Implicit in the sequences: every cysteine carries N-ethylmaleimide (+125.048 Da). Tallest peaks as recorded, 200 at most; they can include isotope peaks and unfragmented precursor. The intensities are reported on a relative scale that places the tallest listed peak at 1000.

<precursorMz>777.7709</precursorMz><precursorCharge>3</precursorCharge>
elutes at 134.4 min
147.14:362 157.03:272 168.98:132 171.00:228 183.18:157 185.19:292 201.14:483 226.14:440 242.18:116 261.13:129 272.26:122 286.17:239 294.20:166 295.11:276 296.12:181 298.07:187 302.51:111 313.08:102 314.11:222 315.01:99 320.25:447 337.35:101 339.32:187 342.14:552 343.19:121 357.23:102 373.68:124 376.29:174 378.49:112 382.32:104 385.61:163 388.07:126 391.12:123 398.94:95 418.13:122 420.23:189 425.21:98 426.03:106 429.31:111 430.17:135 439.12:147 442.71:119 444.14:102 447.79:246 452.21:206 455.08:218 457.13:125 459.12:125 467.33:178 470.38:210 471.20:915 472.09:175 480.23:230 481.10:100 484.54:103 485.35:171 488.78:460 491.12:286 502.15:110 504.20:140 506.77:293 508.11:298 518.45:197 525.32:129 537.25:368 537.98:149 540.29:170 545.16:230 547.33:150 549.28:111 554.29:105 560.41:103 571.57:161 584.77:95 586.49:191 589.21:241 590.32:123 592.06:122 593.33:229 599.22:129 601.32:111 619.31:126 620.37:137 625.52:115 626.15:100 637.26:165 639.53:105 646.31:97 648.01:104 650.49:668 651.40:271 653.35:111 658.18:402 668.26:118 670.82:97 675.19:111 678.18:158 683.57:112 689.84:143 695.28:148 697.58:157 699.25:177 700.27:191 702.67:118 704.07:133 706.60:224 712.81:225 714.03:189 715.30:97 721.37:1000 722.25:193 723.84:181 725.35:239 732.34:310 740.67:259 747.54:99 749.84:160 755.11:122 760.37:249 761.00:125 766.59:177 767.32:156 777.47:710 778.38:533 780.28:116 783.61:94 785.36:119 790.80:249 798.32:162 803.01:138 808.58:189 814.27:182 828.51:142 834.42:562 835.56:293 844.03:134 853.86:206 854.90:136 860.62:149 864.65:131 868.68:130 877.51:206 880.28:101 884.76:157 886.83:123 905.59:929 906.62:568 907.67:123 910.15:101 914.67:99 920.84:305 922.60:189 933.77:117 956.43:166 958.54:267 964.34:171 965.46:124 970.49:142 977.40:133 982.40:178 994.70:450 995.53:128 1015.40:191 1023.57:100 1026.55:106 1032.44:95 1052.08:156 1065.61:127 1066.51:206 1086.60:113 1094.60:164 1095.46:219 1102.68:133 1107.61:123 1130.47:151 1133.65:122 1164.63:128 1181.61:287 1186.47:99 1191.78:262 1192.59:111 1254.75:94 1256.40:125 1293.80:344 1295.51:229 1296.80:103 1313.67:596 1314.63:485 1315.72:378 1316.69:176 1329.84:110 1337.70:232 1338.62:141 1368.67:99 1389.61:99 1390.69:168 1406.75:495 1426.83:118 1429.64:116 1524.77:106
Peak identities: no assignments
Shortlist: not identified

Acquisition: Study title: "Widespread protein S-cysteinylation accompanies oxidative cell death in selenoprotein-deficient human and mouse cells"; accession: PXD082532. Organisms in this study: Homo sapiens and Mus musculus. Conditions of this sample: extract: in-gel tryptic digest. Protease used: trypsin. Recorded with HCD fragmentation (instrument: Orbitrap Fusion Lumos). Fragment m/z values are accurate only to about 0.5.